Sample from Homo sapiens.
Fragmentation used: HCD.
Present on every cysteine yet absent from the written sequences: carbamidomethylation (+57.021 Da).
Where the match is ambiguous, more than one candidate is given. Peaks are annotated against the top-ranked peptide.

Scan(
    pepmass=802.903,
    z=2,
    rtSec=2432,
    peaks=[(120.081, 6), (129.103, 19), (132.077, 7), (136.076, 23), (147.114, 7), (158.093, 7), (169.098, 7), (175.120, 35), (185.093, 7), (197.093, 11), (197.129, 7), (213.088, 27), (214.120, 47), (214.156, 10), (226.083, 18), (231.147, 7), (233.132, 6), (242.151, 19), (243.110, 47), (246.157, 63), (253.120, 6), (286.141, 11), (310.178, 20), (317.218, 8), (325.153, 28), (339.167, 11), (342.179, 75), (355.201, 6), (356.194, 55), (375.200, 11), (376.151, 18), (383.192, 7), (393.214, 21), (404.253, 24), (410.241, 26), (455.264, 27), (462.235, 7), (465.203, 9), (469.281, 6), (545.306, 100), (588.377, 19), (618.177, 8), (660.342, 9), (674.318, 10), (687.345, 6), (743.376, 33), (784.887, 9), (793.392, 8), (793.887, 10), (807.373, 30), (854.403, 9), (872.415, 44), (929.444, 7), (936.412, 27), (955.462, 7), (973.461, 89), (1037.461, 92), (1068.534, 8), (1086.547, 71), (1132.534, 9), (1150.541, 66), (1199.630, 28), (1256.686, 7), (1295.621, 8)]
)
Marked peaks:
175.12  y1+ +R
246.16  y2+ +A
375.20  y3+ +E
545.31  y5+ +GL
807.37  y7+ +M[+15.9949]D
936.41  y8+ +E
1037.46  y9+ +T
1150.54  y10+ +L
214.12  b2+ +VN
342.18  b3+ +Q
455.26  b4+ +L
158.09  y1-NH3+
743.38  y7-CH4SO+
872.42  y8-CH4SO+
973.46  y9-CH4SO+
1086.55  y10-CH4SO+
1132.53  y10-H2O+
1199.63  y11-CH4SO+
687.35  y12-H2O++
197.09  b2-NH3+
325.15  b3-NH3+
214.16  internal QL-CO
242.15  internal QL
243.11  internal NQ
286.14  internal DGL
356.19  internal NQL
469.28  internal NQLL
Top candidate: VNQLLTEM[+15.9949]DGLEAR
Probability correct: 0.99
PTMs: oxidation on M8
Calculated mass: 1603.7876 Da
Matched intensity: 71%
Bond coverage: 10 of 13
Protein: Nuclear valosin-containing protein-like (NVL, O15381)
Position in protein: 702-715
Species: Homo sapiens
Residues the ladder does not order: V1-N2, M8-D9, G10-L11